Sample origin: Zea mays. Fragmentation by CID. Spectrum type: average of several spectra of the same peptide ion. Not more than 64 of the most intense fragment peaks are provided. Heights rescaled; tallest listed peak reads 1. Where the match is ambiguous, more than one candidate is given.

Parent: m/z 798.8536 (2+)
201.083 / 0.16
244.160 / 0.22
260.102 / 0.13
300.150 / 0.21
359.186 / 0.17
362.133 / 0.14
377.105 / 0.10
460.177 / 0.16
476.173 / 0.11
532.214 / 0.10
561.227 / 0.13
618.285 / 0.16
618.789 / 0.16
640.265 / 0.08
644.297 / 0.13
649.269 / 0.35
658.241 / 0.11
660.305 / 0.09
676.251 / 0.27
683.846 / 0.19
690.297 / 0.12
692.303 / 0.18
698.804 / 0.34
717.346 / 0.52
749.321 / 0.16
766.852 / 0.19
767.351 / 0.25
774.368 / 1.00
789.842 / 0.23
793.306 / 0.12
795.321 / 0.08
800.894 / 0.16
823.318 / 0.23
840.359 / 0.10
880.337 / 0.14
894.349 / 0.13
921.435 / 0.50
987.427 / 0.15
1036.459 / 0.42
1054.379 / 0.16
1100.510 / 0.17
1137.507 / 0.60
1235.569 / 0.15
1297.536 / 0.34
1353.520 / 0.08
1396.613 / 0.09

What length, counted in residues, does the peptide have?
Its length is 14 residues.

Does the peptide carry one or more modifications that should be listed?
Yes. What should be reported: carbamidomethylation on C4.

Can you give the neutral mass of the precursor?
1595.693 Da, found by subtracting 1.00728 from the m/z and multiplying the difference by 2.

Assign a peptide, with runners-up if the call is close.
  AEVC(+57.02)TDFGPNFDPK (secure, 99%)

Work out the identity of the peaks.
244.160 (y2), 359.186 (y3), 717.346 (y6), 774.368 (y7), 921.435 (y8), 1036.459 (y9), 1137.507 (y10), 1297.536 (y11), 649.269 (y11^2), 1396.613 (y12), 698.804 (y12^2), 201.083 (b2), 300.150 (b3), 460.177 (b4), 561.227 (b5), 676.251 (b6), 823.318 (b7), 880.337 (b8), 1353.520 (b12), 640.265 (y11-H2O^2), 690.297 (y12-NH3^2), 658.241 (b6-H2O), 795.321 (a7), 789.842 (precursor-H2O^2), 260.102 (int(VC(+57.02))), 377.105 (int(C(+57.02)TD)), 476.173 (int(VC(+57.02)TD))

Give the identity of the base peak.
The peak at m/z 774.368 is y7: the last 7 residues (GPNFDPK), charge 1+.

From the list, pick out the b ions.
b2, b3, b4, b5, b6, b7, b8 and b12.

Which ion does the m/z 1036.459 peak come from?
For m/z 1036.459, the assignment is y9: the last 9 residues (DFGPNFDPK), charge 1+.